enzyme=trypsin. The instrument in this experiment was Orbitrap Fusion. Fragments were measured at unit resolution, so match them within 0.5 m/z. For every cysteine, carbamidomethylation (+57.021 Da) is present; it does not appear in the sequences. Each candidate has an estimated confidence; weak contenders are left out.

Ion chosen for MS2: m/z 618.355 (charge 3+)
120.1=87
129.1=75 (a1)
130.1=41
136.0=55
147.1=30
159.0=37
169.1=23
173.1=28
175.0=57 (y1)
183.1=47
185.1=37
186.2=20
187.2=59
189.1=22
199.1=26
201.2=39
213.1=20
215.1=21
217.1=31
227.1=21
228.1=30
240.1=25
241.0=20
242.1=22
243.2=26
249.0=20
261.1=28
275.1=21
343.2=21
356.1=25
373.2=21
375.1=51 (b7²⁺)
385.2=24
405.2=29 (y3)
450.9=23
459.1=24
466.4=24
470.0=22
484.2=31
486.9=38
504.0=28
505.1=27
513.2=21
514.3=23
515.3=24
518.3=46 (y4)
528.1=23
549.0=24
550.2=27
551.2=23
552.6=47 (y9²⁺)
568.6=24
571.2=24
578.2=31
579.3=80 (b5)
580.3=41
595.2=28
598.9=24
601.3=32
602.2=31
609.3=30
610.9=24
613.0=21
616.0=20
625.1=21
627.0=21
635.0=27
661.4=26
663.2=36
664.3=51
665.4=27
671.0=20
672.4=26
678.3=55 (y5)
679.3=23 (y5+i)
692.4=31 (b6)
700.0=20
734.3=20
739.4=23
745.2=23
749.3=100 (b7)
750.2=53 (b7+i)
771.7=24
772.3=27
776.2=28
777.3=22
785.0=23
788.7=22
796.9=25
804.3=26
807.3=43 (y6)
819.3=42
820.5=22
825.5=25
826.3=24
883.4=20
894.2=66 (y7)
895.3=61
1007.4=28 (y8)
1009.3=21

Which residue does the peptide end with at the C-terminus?
Arginine, R.

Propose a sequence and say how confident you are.
RPVLIIGPLSECLMVR (prob. 99%)

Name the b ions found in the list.
b5, b6 and b7.

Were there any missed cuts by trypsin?
None.

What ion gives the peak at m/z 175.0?
The peak at m/z 175.0 is y1: the last residue (R), charge 1+.

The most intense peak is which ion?
Ion b7 is the peak at m/z 749.3: the first 7 residues (RPVLIIG), charge 1+.